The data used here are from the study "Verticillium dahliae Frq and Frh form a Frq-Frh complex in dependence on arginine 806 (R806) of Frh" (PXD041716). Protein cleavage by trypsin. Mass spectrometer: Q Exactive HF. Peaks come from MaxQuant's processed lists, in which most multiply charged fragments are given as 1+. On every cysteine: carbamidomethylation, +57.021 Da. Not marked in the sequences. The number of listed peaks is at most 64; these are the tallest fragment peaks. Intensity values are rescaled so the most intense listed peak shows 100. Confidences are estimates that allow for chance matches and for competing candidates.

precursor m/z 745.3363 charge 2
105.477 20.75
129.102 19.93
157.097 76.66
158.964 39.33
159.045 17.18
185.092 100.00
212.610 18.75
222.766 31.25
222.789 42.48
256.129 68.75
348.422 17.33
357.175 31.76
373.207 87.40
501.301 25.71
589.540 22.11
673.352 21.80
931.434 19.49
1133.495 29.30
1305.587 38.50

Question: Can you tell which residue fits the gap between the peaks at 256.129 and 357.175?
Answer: The spacing comes out at 101.046. That corresponds to threonine (T), residue mass 101.048.

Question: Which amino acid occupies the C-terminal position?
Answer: Lysine, K.

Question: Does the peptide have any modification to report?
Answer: The answer is no.

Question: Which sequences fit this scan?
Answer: SPATSDEEGDKPEK [secure]

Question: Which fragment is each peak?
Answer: 373.207 y3; 501.301 y4; 673.352 y6; 931.434 y8; 1133.495 y10; 1305.587 y12; 185.092 b2; 256.129 b3; 357.175 b4; 129.102 y1-H2O; 157.097 a2

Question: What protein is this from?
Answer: Meiotic expression up-regulated protein 6 PH domain-containing protein (VDGE_06856, A0A444S836), residues 466 to 479; the same sequence is also encoded elsewhere (other genes: 1).

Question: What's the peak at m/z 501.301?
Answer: For m/z 501.301, the assignment is y4: the last 4 residues (KPEK), charge 1+.

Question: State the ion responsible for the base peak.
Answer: It is b2 at m/z 185.092: the first 2 residues (SP), charge 1+.

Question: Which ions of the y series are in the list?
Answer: y3, y4, y6, y8, y10 and y12.